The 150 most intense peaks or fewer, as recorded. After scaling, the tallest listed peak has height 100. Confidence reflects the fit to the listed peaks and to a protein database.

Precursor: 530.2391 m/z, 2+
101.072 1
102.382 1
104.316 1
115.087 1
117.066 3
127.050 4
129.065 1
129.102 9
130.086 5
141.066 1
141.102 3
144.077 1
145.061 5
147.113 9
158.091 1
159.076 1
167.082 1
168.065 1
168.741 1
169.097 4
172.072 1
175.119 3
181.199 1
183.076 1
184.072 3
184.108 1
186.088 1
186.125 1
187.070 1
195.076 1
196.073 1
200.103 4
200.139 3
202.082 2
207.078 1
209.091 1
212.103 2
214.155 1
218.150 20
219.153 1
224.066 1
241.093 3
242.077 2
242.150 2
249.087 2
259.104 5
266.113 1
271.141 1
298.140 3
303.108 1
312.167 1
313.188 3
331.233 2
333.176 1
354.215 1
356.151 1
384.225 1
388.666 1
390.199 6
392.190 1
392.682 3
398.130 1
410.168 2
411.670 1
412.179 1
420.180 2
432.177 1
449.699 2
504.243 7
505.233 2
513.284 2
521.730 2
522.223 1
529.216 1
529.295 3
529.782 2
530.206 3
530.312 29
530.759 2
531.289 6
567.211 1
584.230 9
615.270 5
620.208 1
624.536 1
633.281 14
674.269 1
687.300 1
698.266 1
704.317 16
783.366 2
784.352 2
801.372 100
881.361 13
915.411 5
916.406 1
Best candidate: GSNPAENGDAK (prob. 0.99)
Modified residues: none
Chemical formula: C41H66N14O19
Theoretical neutral mass: 1058.4629 Da
Cleavages seen: 9 of 10
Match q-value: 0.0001
Source protein: High mobility group nucleosomal-binding domain 2 (hmgn2, Q3B732)
Observed mass: 1058.464 Da
Peak labels: 147.11 is y1 +K; 218.15 is y2 +A; 333.18 is y3 +D; 390.20 is y4 +G; 504.24 is y5 +N; 633.28 is y6 +E; 704.32 is y7 +A; 801.37 is y8 +P; 915.41 is y9 +N; 145.06 is b2 +GS; 259.10 is b3 +N; 356.15 is b4 +P; 129.10 is y1-H2O; 130.09 is y1-NH3; 200.14 is y2-H2O; 615.27 is y6-H2O; 687.30 is y7-NH3; 783.37 is y8-H2O; 784.35 is y8-NH3; 392.19 is y8-H2O 2+; 392.68 is y8-NH3 2+; 449.70 is y9-NH3 2+; 127.05 is b2-H2O; 241.09 is b3-H2O; 242.08 is b3-NH3; 410.17 is b5-NH3; 117.07 is a2; 521.73 is p-NH3 2+; 141.10 is int PA-CO; 144.08 is int NG-CO; 159.08 is int DA-CO; 169.10 is int PA; 172.07 is int NG; 184.07 is int SN-H2O; 184.11 is int NP-CO; 187.07 is int DA; 202.08 is int SN; 212.10 is int NP; 298.14 is int PAE; 412.18 is int NPAE; 584.23 is int PAENGD; 219.15 is y2 isotope

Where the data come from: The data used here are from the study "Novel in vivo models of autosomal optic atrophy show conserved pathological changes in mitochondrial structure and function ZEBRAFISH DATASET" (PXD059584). The sample was prepared from Danio rerio. Conditions of this sample: material: larval heads. Protease: trypsin. Spectra were acquired on Q Exactive. Charge deconvolution was applied to those fragments whose charge was readable.